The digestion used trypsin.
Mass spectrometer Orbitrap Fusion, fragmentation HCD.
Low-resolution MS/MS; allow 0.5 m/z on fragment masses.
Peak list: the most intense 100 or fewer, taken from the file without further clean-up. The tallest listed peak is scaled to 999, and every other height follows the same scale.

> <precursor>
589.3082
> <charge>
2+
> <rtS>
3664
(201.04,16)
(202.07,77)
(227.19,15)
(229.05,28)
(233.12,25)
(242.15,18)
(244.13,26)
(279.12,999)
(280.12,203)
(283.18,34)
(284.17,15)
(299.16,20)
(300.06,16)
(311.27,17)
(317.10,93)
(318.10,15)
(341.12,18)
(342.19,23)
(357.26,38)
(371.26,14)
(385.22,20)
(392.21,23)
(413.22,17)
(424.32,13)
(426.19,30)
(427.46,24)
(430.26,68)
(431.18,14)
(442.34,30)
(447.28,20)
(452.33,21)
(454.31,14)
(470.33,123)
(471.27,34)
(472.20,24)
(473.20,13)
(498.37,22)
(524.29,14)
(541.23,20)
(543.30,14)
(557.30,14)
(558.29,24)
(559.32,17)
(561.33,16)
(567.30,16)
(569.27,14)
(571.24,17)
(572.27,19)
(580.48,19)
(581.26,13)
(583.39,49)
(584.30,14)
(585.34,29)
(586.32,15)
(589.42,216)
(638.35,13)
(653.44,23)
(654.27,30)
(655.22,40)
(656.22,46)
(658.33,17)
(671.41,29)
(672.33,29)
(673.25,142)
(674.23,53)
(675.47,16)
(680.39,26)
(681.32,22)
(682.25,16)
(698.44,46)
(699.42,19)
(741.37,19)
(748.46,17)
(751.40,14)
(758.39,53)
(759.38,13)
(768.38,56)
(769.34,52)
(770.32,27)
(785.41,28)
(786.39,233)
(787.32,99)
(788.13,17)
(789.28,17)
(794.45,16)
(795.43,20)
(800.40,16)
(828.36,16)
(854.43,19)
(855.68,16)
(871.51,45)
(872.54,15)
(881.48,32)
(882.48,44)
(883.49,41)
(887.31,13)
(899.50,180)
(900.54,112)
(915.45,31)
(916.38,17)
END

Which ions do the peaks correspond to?
y2 +PY 279.12 | y3 +L 392.21 | b2 +NS 202.07 | b3 +D 317.10 | b4 +L 430.26 | b5 +K 558.29 | b6 +D 673.25 | b7 +I 786.39 | b8 +L 899.50 | b6-H2O 655.22 | b6-NH3 656.22 | b7-H2O 768.38 | b8-H2O 881.48 | b8-NH3 882.48 | a7 758.39 | a8 871.51 | b4 isotope 431.18 | b6 isotope 674.23 | b7 isotope 787.32 | b8 isotope 900.54

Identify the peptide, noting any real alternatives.
NSDLKDILPY (confident)

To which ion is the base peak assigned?
m/z 279.12 is labelled y2, which refers to the last 2 residues (PY), charge 1+.

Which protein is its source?
DExH-box ATP-dependent RNA helicase DExH12 (BRR2A, Q9SYP1), residues 795 to 804 (other genes whose proteins hold it: 3).

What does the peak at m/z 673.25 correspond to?
The ion observed at m/z 673.25 is b6. It represents the first 6 residues (NSDLKD), charge 1+.

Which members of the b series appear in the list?
b2, b3, b4, b5, b6, b7 and b8.